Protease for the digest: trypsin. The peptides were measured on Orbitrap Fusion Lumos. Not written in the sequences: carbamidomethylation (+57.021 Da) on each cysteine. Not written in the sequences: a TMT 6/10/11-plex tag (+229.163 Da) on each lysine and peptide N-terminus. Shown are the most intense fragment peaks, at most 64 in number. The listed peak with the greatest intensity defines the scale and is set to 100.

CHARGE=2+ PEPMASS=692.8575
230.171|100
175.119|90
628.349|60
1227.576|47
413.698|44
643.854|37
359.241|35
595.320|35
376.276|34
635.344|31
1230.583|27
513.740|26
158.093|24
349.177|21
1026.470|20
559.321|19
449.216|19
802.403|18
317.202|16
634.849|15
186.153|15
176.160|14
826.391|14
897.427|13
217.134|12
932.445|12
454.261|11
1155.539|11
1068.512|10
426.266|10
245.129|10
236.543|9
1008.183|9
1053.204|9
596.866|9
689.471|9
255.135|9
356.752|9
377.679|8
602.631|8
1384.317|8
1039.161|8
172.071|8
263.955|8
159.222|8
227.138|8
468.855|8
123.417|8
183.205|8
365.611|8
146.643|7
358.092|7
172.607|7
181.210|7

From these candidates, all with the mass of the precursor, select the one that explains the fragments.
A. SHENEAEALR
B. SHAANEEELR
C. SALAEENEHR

SHENEAEALR, option A.

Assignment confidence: confident, 99%
Peaks accounted for: 158.093 y1-NH3, 175.119 y1, 230.171 tag ion, 317.202 b1, 359.241 y3, 413.698 b5 2+, 426.266 a2, 449.216 b6 2+, 454.261 b2, 513.740 b7 2+, 559.321 y5, 802.403 y7, 826.391 b5, 897.427 b6, 1026.470 b7, 1068.512 y9